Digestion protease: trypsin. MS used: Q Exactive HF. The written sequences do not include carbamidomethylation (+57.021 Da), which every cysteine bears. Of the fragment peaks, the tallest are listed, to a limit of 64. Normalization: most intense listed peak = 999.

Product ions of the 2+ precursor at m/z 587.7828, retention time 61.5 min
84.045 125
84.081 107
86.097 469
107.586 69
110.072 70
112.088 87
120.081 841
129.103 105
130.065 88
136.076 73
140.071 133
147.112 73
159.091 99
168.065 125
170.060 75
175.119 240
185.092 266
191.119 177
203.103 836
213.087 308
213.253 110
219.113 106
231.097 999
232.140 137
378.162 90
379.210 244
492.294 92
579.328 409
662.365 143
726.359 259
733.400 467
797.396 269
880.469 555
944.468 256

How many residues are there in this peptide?
Residue count: 10.

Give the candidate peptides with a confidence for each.
1. TEFAM(ox)SIFGR [99%]

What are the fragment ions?
- 231.10: b2
- 120.08: immonium F
- 203.10: a2
- 880.47: y8-CH4SO
- 86.10: immonium L/I
- 733.40: y7-CH4SO
- 579.33: y5
- 213.09: b2-H2O
- 797.40: y7
- 726.36: y6
- 944.47: y8
- 379.21: y3
- 175.12: y1
- 191.12: internal FA-CO
- 662.37: y6-CH4SO
- 232.14: y2
- 84.05: immonium E-H2O
- 219.11: internal FA
- 492.29: y4
- 378.16: b3
- 112.09: immonium R-NH3

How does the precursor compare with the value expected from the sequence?
Referenced to the computed m/z of 587.7817, the error is +1.9 ppm.

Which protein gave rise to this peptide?
Xylose ABC transporter ATP-binding protein (MLI01_25320, A0A4Y4BC41, Microbacterium maritypicum), residues 313 to 322 (other genes whose proteins hold it: 2).